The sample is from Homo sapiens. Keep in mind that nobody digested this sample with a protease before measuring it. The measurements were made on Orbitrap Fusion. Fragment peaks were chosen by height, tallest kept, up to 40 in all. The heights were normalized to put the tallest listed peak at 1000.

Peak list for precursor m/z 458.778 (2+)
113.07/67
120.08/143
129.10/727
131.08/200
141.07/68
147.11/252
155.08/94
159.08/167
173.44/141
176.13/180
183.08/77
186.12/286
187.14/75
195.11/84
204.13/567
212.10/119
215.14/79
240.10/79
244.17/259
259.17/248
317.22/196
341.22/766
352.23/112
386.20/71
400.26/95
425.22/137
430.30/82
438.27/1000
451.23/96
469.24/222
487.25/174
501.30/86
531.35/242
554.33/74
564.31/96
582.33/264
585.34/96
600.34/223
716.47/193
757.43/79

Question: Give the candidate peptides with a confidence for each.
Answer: KADATLIGK
Match confidence: 0.99

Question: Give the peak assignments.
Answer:
129.10	y1-H2O
147.11	y1
186.12	y2-H2O
204.13	y2
317.22	y3
386.20	b4
430.30	y4
469.24	b5-H2O
487.25	b5
531.35	y5
582.33	b6-H2O
600.34	b6

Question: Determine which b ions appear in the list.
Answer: b4, b5 and b6.

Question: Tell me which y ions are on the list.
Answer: y1, y2, y3, y4 and y5.

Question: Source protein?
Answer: Protein TANC1 (TANC1, Q9C0D5), residues 683 to 691.